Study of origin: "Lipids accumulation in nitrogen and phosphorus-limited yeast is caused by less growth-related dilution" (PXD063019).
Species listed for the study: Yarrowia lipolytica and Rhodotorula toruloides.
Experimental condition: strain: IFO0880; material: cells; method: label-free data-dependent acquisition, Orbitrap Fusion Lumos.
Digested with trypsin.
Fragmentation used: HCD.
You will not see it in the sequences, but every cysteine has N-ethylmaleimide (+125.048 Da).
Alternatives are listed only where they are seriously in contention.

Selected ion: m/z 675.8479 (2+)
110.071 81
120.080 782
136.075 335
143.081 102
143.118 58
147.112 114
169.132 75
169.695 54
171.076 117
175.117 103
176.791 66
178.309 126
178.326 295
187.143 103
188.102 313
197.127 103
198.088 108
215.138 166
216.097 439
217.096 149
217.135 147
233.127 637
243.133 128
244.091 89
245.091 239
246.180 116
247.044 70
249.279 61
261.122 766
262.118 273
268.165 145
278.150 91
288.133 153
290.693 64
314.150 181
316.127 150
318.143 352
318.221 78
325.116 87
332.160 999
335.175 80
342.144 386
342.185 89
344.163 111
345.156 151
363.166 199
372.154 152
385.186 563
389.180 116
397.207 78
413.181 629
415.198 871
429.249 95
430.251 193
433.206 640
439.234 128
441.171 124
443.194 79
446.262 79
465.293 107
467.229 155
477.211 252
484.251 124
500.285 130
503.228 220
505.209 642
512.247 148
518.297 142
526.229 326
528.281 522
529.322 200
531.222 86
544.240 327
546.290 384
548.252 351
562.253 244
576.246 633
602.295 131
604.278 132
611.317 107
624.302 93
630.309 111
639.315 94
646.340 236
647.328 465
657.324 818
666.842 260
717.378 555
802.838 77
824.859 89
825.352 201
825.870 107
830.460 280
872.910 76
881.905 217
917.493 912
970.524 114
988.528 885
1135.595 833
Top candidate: NTFASLAEAAEVK, secure
Mods: none
Calculated monoisotopic mass: 1349.6827 Da
Precursor error: -1.1 ppm
Explained intensity: 26%
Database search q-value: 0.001
Neutral mass: 1349.681 Da
Order taken from the database: N1-T2, E8-A9, A10-E11
Peak assignments: y9 at 917.493 | y10 at 988.528 | y11 at 1135.595 | imm F at 120.080 | y7 at 717.378 | b2 at 216.097 | a2 at 188.102 | y8 at 830.460 | precursor-18(2+) at 666.842 | y6 at 646.340 | b5-18 at 503.228 | b3 at 363.166 | b3-18 at 345.156 | y2 at 246.180 | y10-18 at 970.524 | y1 at 147.112 | b2-18 at 198.088 | y4 at 446.262